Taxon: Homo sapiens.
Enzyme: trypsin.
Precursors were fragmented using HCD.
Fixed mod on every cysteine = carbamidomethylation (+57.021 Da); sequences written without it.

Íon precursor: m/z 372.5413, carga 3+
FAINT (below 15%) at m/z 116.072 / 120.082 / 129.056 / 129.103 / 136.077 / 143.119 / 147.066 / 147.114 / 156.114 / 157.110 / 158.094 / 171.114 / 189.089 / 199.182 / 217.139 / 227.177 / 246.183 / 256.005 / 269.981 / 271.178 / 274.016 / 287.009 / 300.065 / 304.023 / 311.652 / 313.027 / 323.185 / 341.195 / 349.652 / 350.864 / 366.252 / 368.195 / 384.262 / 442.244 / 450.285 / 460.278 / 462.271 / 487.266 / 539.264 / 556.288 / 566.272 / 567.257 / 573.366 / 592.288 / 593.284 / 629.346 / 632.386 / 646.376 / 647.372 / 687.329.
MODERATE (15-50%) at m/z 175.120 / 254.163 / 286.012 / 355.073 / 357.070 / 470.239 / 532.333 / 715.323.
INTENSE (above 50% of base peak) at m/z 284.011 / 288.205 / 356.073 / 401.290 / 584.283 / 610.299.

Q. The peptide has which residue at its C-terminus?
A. The residue is arginine (R).

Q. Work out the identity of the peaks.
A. y1-H2O at 157.110 | y1-NH3 at 158.094 | y1 at 175.120 | int. LI-CO at 199.182 | int. LI at 227.177 | b2 at 254.163 | y2-NH3 at 271.178 | y2 at 288.205 | b3-H2O at 323.185 | b3 at 341.195 | b6-NH3++ at 349.652 | y3-NH3 at 384.262 | y3 at 401.290 | a4 at 442.244 | b4 at 470.239 | y4 at 532.333 | a5 at 556.288 | b5-H2O at 566.272 | b5-NH3 at 567.257 | b5 at 584.283 | y5-NH3 at 629.346 | y5 at 646.376 | a6 at 687.329 | b6 at 715.323

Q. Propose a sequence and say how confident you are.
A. RPSENMLIR - very strong

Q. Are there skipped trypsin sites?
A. It has none.

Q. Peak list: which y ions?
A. y1, y2, y3, y4 and y5.

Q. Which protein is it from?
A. E3 ubiquitin-protein ligase MYCBP2 (MYCBP2, O75592), residues 2396 to 2404.

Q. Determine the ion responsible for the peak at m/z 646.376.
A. m/z 646.376, ion y5, the last 5 residues (NMLIR), charge 1+.